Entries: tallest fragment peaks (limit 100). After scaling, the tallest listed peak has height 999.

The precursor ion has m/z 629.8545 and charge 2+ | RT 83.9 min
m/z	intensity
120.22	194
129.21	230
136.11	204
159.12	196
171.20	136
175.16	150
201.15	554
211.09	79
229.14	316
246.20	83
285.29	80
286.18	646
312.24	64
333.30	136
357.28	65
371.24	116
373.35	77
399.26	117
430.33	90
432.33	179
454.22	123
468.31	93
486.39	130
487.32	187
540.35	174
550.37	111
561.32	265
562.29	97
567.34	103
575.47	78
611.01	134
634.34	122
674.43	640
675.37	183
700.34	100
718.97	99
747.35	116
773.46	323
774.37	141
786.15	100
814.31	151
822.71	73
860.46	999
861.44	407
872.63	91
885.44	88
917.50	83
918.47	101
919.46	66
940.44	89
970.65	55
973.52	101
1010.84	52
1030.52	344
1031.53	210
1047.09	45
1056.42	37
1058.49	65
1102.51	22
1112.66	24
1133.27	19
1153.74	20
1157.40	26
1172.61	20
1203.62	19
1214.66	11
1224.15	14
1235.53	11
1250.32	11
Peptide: DLGLSVLEVSAR
Probability: 99%
Could also be: none found
Precursor error: +1.3 ppm; Matched intensity: 64%; Bonds covered: 10 of 11; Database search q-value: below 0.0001; Taxon: Mus musculus; Neutral mass: 1257.694 Da
Ions assigned: [(175.16, "y1"), (246.20, "y2"), (333.30, "y3"), (432.33, "y4"), (561.32, "y5"), (674.43, "y6"), (773.46, "y7"), (860.46, "y8"), (973.52, "y9"), (487.32, "y9^2"), (1030.52, "y10"), (229.14, "b2"), (286.18, "b3"), (399.26, "b4"), (486.39, "b5"), (211.09, "b2-H2O"), (468.31, "b5-H2O"), (567.34, "b6-H2O"), (201.15, "a2"), (371.24, "a4"), (562.29, "y5 M+1"), (675.37, "y6 M+1"), (774.37, "y7 M+1"), (861.44, "y8 M+1"), (1031.53, "y10 M+1")]

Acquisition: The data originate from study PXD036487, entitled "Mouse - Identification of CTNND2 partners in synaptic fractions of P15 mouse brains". Material from Mus musculus was analysed. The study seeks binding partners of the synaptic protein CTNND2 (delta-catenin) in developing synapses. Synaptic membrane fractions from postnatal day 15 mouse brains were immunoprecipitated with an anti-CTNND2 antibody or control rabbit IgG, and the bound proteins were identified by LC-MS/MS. Conditions of this sample: strain: Swiss; material: brain synaptic membrane fraction; time: postnatal day 15. Digest: trypsin. The instrument in this experiment was Orbitrap Fusion; ions were fragmented by HCD. Low-resolution MS/MS; allow 0.5 m/z on fragment masses.